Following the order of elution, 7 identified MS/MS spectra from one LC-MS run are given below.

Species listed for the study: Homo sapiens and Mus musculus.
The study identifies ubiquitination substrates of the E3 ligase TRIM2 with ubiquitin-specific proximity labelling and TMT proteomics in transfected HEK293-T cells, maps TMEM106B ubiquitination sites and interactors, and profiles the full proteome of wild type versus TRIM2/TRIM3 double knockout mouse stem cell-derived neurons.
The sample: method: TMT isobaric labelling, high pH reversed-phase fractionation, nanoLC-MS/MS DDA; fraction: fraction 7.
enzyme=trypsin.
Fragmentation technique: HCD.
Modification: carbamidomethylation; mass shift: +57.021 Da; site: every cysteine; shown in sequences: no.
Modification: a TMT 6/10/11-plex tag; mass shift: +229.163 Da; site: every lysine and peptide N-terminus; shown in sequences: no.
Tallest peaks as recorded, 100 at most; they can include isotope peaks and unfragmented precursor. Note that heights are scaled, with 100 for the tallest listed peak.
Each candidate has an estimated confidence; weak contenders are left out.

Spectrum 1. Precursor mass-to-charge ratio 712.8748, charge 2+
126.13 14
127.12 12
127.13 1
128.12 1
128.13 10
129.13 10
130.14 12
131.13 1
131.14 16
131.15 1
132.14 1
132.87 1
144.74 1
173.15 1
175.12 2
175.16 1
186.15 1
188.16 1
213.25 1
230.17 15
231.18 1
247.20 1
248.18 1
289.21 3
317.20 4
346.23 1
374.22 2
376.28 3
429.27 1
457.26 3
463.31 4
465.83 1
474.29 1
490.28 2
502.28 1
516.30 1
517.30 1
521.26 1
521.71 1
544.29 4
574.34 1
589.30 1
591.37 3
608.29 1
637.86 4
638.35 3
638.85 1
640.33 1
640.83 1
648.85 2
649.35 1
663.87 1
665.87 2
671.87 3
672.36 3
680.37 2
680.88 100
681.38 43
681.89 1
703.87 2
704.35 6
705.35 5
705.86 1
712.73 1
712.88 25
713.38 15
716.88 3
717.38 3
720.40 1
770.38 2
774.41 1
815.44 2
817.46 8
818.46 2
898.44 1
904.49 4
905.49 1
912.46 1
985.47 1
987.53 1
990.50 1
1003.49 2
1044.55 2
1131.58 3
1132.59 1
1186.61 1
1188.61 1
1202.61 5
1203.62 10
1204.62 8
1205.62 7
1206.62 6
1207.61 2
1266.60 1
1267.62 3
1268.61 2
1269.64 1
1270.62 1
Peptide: SGM[Oxidation]SPEQSK (probable, 90%)
PTMs: oxidation on M3; Chemical formula: C53[13C]8H103N13[15N]2O21S; Mass error: -2.3 ppm
Peak annotations: 126.13 reporter ion, 127.12 reporter ion, 127.13 reporter ion, 128.12 reporter ion, 128.13 reporter ion, 129.13 reporter ion, 130.14 reporter ion, 131.13 reporter ion, 131.14 reporter ion, 131.15 reporter ion, 132.14 reporter ion M+1, 230.17 whole tag, 231.18 whole tag M+1, 289.21 a1, 317.20 b1, 346.23 a2, 374.22 b2, 376.28 y1, 457.26 b3-CH4SO, 463.31 y2, 521.26 b3, 544.29 b4-CH4SO, 574.34 y3-NH3, 591.37 y3, 608.29 b4, 680.88 precursor-CH4SO(2+), 681.38 precursor-CH4SO(2+) M+1, 703.87 precursor-H2O(2+), 712.88 precursor(2+), 713.38 precursor(2+) M+1, 720.40 y4, 817.46 y5, 818.46 y5 M+1, 898.44 b7-CH4SO, 904.49 y6, 905.49 y6 M+1, 987.53 y7-CH4SO, 1044.55 y8-CH4SO

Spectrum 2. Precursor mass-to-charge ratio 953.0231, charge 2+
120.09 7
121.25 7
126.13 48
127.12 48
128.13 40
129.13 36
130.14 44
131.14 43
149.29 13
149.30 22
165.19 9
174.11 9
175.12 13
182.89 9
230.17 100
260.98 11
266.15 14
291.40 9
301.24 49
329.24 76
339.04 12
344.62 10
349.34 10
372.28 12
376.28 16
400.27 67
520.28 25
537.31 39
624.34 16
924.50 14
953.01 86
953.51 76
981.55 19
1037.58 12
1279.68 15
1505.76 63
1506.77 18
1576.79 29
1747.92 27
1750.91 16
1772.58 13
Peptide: VAPENQLTAQSPPAPR (confident, 99%)
PTMs: only the fixed ones; Chemical formula: C80[13C]4H138N23[15N]O26; Mass error: -0.1 ppm
Peak annotations: 126.13 reporter ion, 127.12 reporter ion, 128.13 reporter ion, 129.13 reporter ion, 130.14 reporter ion, 131.14 reporter ion, 175.12 y1, 230.17 whole tag, 266.15 internal PPA, 301.24 a1, 329.24 b1, 372.28 a2, 400.27 b2, 520.28 y5-NH3, 537.31 y5, 624.34 y6, 981.55 b7, 1037.58 y10, 1279.68 y12, 1505.76 y14, 1506.77 y14 M+1, 1576.79 y15

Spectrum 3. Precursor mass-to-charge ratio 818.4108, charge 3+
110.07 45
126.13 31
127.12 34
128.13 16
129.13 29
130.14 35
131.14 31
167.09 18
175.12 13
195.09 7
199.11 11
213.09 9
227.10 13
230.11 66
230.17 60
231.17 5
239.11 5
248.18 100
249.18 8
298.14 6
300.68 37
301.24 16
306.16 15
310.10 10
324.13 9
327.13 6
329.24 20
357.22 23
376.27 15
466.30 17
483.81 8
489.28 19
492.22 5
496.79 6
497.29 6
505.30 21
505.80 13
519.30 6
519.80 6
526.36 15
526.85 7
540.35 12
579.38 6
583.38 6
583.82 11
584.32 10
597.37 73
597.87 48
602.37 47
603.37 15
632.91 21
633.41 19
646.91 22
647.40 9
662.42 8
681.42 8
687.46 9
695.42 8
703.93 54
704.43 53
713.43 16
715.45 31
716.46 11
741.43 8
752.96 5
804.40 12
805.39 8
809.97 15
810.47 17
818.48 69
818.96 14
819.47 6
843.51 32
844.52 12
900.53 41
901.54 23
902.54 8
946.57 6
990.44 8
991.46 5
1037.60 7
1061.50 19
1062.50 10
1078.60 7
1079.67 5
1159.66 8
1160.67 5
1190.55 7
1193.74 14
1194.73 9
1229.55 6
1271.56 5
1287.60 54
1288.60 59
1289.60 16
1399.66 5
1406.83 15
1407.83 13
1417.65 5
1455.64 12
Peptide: TGTLIQGHEPEAGEAQLGEMR (confident, 99%)
PTMs: only the fixed ones; Chemical formula: C100[13C]4H170N29[15N]O36S; Mass error: -4.6 ppm
Peak annotations: 110.07 Imm-H, 126.13 reporter ion, 127.12 reporter ion, 128.13 reporter ion, 129.13 reporter ion, 130.14 reporter ion, 131.14 reporter ion, 175.12 y1, 230.17 whole tag, 231.17 whole tag M+1, 298.14 internal PEA, 306.16 y2, 324.13 internal GHE, 489.28 b3, 492.22 y4, 519.30 b8(2+), 519.80 b8(2+) M+1, 583.82 b9(2+), 584.32 b9(2+) M+1, 602.37 b4, 603.37 b4 M+1, 687.46 a5, 715.45 b5, 716.46 b5 M+1, 804.40 y7, 843.51 b6, 844.52 b6 M+1, 900.53 b7, 901.54 b7 M+1, 902.54 b7 M+2, 1037.60 b8, 1061.50 y10, 1190.55 y11, 1287.60 y12, 1288.60 y12 M+1, 1289.60 y12 M+2

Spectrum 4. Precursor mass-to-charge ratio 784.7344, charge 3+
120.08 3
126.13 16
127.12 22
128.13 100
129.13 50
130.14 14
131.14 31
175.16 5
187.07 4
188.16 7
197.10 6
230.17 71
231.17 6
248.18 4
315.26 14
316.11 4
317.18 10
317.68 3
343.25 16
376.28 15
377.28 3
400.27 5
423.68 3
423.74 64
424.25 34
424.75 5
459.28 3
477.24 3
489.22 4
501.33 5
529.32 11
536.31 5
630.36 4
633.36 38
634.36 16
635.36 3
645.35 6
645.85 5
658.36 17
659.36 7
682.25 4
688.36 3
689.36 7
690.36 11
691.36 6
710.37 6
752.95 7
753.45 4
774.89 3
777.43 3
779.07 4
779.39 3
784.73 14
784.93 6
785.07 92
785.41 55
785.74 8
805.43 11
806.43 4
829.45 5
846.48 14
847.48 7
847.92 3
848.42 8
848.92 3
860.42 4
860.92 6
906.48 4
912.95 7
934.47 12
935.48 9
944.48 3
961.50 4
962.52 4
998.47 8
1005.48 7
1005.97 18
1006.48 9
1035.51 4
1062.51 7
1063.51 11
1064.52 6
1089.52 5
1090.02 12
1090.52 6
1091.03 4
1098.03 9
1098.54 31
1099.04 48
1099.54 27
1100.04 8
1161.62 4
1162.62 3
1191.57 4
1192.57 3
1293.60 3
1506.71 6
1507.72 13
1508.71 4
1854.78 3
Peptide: IGEEFEEQTVDGRPCK (confident, 99%)
PTMs: only the fixed ones; Chemical formula: C95[13C]8H164N24[15N]2O34S; Mass error: -0.8 ppm
Peak annotations: 120.08 Imm-F, 126.13 reporter ion, 127.12 reporter ion, 128.13 reporter ion, 129.13 reporter ion, 130.14 reporter ion, 131.14 reporter ion, 187.07 internal GE, 230.17 whole tag, 231.17 whole tag M+1, 315.26 a1, 316.11 internal GEE, 317.18 y3(2+), 317.68 y3(2+) M+1, 343.25 b1, 376.28 y1, 377.28 y1 M+1, 400.27 b2, 423.74 y5(2+), 424.25 y5(2+) M+1, 424.75 y5(2+) M+2, 501.33 a3, 529.32 b3, 536.31 y2, 630.36 a4, 633.36 y3, 634.36 y3 M+1, 635.36 y3 M+2, 645.35 y9(2+), 645.85 y9(2+) M+1, 658.36 b4, 659.36 b4 M+1, 777.43 a5, 779.07 precursor-NH3(3+), 784.73 precursor(3+), 805.43 b5, 806.43 b5 M+1, 829.45 y5-NH3, 846.48 y5, 847.48 y5 M+1, 847.92 y12(2+), 860.42 b13(2+), 860.92 b13(2+) M+1, 906.48 a6, 934.47 b6, 935.48 b6 M+1, 944.48 y6-NH3, 961.50 y6, 1005.48 y15(2+), 1035.51 a7, 1063.51 b7, 1064.52 b7 M+1, 1161.62 y8, 1162.62 y8 M+1, 1191.57 b8, 1192.57 b8 M+1, 1506.71 b11

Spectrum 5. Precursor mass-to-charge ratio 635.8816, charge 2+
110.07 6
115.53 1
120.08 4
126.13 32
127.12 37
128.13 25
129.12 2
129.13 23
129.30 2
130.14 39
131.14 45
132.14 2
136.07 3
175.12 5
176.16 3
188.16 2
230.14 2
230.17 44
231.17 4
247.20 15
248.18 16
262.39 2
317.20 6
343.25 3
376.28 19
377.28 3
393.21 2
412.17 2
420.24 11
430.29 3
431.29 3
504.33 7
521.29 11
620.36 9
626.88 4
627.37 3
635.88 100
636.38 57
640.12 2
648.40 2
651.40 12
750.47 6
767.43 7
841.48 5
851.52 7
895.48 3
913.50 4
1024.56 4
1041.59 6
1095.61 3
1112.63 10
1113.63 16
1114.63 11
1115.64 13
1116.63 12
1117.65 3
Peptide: SGFVFQK (confident, 98%)
PTMs: only the fixed ones; Chemical formula: C55[13C]8H97N11[15N]2O14; Mass error: -0.0 ppm
Peak annotations: 120.08 Imm-F, 126.13 reporter ion, 127.12 reporter ion, 128.13 reporter ion, 129.13 reporter ion, 130.14 reporter ion, 131.14 reporter ion, 132.14 reporter ion M+1, 230.17 whole tag, 231.17 whole tag M+1, 317.20 b1, 376.28 y1, 377.28 y1 M+1, 504.33 y2, 521.29 b3, 620.36 b4, 626.88 precursor-H2O(2+), 627.37 precursor-NH3(2+), 635.88 precursor(2+), 636.38 precursor(2+) M+1, 651.40 y3, 750.47 y4, 767.43 b5, 895.48 b6

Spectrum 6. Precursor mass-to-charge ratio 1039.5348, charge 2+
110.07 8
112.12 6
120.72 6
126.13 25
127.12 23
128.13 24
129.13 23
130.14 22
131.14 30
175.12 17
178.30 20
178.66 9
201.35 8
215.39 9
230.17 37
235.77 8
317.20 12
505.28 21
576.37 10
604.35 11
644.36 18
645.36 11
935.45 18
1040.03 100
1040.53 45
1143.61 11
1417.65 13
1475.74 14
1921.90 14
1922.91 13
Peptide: SSTVSEDVEATVPMLQR (probable, 90%)
PTMs: only the fixed ones; Chemical formula: C84[13C]4H149N22[15N]O32S; Mass error: -0.7 ppm
Peak annotations: 126.13 reporter ion, 127.12 reporter ion, 128.13 reporter ion, 129.13 reporter ion, 130.14 reporter ion, 131.14 reporter ion, 175.12 y1, 230.17 whole tag, 317.20 b1, 505.28 b3, 604.35 b4, 935.45 b7, 1143.61 y10

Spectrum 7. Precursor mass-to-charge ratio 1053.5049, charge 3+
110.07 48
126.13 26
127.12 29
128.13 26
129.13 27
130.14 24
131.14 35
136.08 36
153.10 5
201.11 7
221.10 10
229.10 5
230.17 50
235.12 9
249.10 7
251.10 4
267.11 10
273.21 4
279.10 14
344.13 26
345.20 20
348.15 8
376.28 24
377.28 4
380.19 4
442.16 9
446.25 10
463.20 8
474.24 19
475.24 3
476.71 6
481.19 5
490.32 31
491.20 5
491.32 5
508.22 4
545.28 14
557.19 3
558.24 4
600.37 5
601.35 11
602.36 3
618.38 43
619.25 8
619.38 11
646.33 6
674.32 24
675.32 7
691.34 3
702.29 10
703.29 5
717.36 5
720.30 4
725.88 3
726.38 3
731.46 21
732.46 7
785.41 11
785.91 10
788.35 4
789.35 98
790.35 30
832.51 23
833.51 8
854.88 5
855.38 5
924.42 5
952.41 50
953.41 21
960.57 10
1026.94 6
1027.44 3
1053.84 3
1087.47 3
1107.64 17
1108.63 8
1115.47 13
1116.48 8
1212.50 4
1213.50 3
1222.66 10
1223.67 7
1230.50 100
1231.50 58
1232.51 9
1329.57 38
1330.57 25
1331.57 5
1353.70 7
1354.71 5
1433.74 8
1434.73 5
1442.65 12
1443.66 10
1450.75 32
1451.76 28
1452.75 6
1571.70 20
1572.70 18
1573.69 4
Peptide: DEAEDYYDVIEHPMDFQTIQNK (confident, 99%)
PTMs: only the fixed ones; Chemical formula: C134[13C]8H210N30[15N]2O47S; Mass error: -0.9 ppm
Peak annotations: 110.07 Imm-H, 126.13 reporter ion, 127.12 reporter ion, 128.13 reporter ion, 129.13 reporter ion, 130.14 reporter ion, 131.14 reporter ion, 136.08 Imm-Y, 201.11 internal PM-CO, 229.10 internal PM, 230.17 whole tag, 235.12 internal HP, 249.10 internal EH-H2O, 251.10 internal DY-CO, 267.11 internal EH, 279.10 internal DY, 344.13 internal PMD, 345.20 b1, 376.28 y1, 377.28 y1 M+1, 380.19 internal IEH, 442.16 internal DYY, 446.25 a2, 474.24 b2, 475.24 b2 M+1, 481.19 internal HPMD, 490.32 y2, 491.20 internal PMDF, 491.32 y2 M+1, 545.28 b3, 557.19 internal DYYD, 600.37 y3-H2O, 601.35 y3-NH3, 602.36 y3-NH3 M+1, 618.38 y3, 619.25 internal PMDFQ, 619.38 y3 M+1, 646.33 a4, 674.32 b4, 675.32 b4 M+1, 717.36 y10-NH3(2+), 720.30 internal PMDFQT, 725.88 y10(2+), 726.38 y10(2+) M+1, 731.46 y4, 732.46 y4 M+1, 785.41 y11-H2O(2+), 785.91 y11-H2O(2+) M+1, 789.35 b5, 790.35 b5 M+1, 832.51 y5, 833.51 y5 M+1, 854.88 b12(2+), 855.38 b12(2+) M+1, 924.42 a6, 952.41 b6, 953.41 b6 M+1, 960.57 y6, 1087.47 a7, 1107.64 y7, 1108.63 y7 M+1, 1115.47 b7, 1116.48 b7 M+1, 1212.50 b8-H2O, 1213.50 b8-H2O M+1, 1222.66 y8, 1223.67 y8 M+1, 1230.50 b8, 1231.50 b8 M+1, 1232.51 b8 M+2, 1329.57 b9, 1330.57 b9 M+1, 1331.57 b9 M+2, 1353.70 y9, 1354.71 y9 M+1, 1433.74 y10-NH3, 1442.65 b10, 1443.66 b10 M+1, 1450.75 y10, 1451.76 y10 M+1, 1452.75 y10 M+2, 1571.70 b11, 1572.70 b11 M+1, 1573.69 b11 M+2